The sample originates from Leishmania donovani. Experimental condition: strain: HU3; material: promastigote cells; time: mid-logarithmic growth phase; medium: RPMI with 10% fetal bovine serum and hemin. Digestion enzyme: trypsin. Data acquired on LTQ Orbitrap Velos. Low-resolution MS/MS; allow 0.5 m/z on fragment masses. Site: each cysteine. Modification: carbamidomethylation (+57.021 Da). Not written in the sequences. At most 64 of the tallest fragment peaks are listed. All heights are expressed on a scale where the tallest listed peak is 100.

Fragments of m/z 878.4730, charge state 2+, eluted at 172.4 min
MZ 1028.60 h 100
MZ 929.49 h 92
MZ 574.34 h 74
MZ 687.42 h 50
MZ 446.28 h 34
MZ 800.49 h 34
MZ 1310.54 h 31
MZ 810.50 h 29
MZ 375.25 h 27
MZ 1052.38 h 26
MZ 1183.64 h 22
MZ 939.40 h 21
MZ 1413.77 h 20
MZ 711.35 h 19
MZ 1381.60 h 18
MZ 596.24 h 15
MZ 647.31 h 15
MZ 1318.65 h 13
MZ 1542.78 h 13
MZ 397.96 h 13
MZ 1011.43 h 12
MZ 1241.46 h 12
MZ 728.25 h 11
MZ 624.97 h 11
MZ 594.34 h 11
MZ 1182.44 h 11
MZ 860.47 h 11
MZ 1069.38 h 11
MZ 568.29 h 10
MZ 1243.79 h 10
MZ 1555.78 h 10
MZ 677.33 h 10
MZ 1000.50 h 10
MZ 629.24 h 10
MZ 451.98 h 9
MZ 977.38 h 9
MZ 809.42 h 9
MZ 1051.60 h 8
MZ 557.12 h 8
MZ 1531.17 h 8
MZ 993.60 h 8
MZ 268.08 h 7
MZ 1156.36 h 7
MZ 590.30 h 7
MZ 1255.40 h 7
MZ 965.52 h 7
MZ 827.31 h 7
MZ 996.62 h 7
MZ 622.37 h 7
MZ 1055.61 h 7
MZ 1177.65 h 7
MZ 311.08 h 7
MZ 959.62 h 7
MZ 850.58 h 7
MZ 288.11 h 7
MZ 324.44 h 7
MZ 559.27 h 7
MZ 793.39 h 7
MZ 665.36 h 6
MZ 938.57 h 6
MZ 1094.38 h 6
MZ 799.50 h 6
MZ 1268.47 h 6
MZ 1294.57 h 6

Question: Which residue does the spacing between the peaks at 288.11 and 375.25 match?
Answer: Difference 87.14, in line with serine (S) (residue mass 87.03).

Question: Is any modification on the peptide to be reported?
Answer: No, none to report.

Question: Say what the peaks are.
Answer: y(2) at 288.11 | y(3) at 375.25 | y(4) at 446.28 | y(5) at 574.34 | y(6) at 687.42 | y(7) at 800.49 | y(8) at 929.49 | y(9) at 1028.60 | y(13) at 1413.77 | y(14) at 1542.78 | b(6) at 629.24 | b(7) at 728.25 | b(8) at 827.31 | b(10) at 1069.38 | b(12) at 1310.54 | b(13) at 1381.60 | b(7)-NH3 at 711.35 | b(8)-H2O at 809.42 | b(9)-NH3 at 939.40 | b(10)-NH3 at 1052.38

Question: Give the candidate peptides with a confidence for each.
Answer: NVEGNDVVELLQASLR - very high

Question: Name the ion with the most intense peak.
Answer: mz=1028.60; ion=y(9); description=the last 9 residues (VELLQASLR), charge 1+

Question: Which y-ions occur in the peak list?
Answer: y2, y3, y4, y5, y6, y7, y8, y9, y13 and y14.

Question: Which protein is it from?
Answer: Phosphotransferase (CGC20_22725, A0A3Q8IBX3), residues 185 to 200; the same sequence is also encoded elsewhere (other genes: 5).

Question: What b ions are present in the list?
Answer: b6, b7, b8, b10, b12 and b13.